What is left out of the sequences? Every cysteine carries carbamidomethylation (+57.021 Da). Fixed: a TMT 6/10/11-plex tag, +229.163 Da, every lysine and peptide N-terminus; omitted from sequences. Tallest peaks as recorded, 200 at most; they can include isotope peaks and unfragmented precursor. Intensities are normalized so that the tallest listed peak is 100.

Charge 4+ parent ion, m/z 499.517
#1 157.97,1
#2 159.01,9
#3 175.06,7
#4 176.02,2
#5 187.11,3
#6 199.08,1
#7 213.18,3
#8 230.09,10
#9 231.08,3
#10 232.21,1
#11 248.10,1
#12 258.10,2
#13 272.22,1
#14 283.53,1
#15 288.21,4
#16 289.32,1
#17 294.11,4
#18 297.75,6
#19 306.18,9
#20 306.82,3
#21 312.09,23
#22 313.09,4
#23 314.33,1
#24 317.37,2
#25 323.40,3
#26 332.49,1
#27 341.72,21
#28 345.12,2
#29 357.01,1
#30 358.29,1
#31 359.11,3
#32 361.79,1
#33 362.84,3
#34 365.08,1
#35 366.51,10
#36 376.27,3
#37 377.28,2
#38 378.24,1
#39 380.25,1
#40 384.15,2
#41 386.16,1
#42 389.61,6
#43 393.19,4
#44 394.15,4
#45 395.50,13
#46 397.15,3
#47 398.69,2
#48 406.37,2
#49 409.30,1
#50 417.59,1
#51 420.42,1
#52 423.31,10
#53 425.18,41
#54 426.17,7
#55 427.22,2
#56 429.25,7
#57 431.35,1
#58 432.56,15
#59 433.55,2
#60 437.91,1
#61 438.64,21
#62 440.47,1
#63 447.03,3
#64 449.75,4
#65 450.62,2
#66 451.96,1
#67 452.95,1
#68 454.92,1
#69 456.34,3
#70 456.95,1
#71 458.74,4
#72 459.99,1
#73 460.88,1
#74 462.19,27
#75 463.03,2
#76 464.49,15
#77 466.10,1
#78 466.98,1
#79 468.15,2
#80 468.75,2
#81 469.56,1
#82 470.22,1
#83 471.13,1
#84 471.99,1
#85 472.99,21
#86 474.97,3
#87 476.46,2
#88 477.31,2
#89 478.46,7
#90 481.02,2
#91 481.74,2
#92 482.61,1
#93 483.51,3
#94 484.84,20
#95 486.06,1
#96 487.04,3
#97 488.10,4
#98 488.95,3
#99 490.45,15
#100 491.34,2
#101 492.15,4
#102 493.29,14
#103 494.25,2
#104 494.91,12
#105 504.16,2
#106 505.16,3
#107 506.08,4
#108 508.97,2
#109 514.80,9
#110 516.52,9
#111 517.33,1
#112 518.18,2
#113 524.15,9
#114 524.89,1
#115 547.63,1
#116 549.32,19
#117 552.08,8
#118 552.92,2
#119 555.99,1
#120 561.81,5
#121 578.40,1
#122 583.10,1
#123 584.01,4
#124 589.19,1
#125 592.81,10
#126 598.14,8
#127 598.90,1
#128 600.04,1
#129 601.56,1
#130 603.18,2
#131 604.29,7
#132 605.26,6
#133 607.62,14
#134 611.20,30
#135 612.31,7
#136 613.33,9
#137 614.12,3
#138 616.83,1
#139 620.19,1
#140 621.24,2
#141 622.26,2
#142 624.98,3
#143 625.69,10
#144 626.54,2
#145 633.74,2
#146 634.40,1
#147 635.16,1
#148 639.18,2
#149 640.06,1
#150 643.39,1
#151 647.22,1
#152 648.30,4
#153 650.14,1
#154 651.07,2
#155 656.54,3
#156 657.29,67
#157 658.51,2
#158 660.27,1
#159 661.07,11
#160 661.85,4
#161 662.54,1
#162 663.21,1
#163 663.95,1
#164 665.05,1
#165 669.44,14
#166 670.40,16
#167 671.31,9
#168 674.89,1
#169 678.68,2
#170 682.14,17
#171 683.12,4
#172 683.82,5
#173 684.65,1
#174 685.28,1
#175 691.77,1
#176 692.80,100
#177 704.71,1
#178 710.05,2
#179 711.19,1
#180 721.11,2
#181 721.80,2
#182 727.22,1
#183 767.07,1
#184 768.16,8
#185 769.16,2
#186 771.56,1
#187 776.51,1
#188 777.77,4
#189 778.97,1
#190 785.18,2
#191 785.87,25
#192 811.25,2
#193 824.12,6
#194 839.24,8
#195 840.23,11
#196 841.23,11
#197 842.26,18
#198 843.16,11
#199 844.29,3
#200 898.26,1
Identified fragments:
* 175.06 = y1 +R
* 312.09 = y2 +H
* 425.18 = y3 +L
* 611.20 = y4 +W
* 306.18 = y4++
* 682.14 = y5 +A
* 341.72 = y5++
* 484.84 = b4++
* 549.32 = b5++ +E
* 592.81 = b6++ +S
* 657.29 = b7++ +E
* 438.64 = b7+++
* 692.80 = b8++ +A
* 785.87 = b9++ +W
* 842.26 = b10++ +L
* 159.01 = imm(W)
* 426.17 = y3 isotope
* 612.31 = y4 isotope
* 683.12 = y5 isotope
Proposed peptide: KHEDESEAWLHR, probability 0.99
Mods: only the fixed ones | Chemical formula: C82[13C]8H137N23[15N]2O26 | Monoisotopic mass: 1994.0376 Da | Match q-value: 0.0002 | Protein's organism: Mus musculus | Order not shown by the fragments: K1-D4

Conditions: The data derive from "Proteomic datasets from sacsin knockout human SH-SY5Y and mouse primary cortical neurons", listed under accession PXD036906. This sample is of Mus musculus origin. Peptides were generated by digestion with trypsin. Frag. method: CID. Fragment masses are of low resolution, good to about 0.5 m/z.